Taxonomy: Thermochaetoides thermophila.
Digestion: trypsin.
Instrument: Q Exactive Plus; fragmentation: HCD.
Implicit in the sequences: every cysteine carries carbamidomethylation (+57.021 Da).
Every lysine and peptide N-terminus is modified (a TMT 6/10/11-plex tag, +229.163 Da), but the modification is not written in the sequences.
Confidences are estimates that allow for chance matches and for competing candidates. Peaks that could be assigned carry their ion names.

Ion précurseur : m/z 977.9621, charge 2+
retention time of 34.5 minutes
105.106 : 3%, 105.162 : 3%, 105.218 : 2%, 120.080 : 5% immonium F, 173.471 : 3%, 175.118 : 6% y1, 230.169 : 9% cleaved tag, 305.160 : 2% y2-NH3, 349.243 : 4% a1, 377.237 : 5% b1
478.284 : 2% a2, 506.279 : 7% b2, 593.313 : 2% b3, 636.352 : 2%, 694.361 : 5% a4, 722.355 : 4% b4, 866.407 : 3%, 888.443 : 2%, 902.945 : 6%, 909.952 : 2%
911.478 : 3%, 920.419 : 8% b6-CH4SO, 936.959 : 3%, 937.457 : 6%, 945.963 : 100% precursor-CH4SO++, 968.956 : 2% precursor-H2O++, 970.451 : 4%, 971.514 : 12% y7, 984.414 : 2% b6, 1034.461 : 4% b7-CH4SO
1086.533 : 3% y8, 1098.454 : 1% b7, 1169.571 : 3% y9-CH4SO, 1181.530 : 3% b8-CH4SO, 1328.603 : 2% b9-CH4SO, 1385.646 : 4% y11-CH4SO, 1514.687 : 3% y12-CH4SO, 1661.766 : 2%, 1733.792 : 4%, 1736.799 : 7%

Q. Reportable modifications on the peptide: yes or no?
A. Yes, the following: oxidation on M5.

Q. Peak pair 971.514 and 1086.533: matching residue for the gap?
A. The observed gap, 115.019, agrees with the residue mass of aspartate (D), 115.027.

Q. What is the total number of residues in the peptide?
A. 13 residues in total.

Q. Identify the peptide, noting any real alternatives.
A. FESEM[Oxidation]DNFFQLFR (0.99)

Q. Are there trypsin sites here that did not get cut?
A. The peptide contains none.

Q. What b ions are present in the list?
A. b1, b2, b3, b4, b6 and b7.